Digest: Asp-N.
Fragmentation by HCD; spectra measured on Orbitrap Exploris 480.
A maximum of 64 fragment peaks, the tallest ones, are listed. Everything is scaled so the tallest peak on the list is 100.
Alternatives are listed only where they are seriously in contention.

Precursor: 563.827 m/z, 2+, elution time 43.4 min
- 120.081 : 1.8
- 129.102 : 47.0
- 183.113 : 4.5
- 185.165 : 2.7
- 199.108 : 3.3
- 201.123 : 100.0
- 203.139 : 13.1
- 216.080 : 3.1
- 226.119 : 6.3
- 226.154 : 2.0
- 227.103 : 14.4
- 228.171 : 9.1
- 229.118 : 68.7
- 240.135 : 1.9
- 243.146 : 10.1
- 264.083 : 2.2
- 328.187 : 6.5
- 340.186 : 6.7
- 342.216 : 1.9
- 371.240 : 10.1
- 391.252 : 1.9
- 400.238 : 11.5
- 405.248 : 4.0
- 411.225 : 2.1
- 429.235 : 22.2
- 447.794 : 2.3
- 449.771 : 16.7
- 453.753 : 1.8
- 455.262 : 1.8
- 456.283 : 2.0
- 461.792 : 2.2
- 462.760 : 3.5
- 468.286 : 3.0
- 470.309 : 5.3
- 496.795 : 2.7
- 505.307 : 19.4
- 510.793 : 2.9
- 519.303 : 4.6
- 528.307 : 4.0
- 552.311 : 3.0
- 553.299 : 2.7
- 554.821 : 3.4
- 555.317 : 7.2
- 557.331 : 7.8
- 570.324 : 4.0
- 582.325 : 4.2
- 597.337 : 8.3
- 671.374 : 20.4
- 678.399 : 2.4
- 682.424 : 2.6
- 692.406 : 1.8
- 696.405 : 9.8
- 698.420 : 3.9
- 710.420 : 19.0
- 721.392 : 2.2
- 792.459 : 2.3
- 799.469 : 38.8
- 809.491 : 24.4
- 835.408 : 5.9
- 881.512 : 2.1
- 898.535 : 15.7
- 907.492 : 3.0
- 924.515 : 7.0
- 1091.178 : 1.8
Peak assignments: {"int(PE-28)": 199.108, "a2": 201.123, "y2": 203.139, "int(KP)": 226.154, "int(PE)": 227.103, "int(VK)": 228.171, "b2": 229.118, "int(KN)": 243.146, "b3": 328.187, "int(PEL)": 340.186, "int(VKN)": 342.216, "int(KNK)": 371.240, "y7(2+)": 400.238, "y4-18": 411.225, "y4": 429.235, "y8(2+)": 449.771, "b8-18(2+)": 453.753, "b4": 456.283, "b8(2+)": 462.760, "int(KPEL)": 468.286, "int(VKNK)": 470.309, "b9-17(2+)": 510.793, "b9(2+)": 519.303, "b5-18": 552.311, "b5-17": 553.299, "parent-18(2+)": 554.821, "parent-17(2+)": 555.317, "y5": 557.331, "b5": 570.324, "y6": 671.374, "b6": 698.420, "y7": 799.469, "y8-17": 881.512, "y8": 898.535, "b8-17": 907.492, "b8": 924.515}
Candidate peptides:
1. DLVKNKPELA - 0.99
Elemental formula: C50H87N13O16 | Intensity explained: 70% | Bonds covered: 7 of 9 | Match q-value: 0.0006 | Precursor neutral mass: 1125.639 Da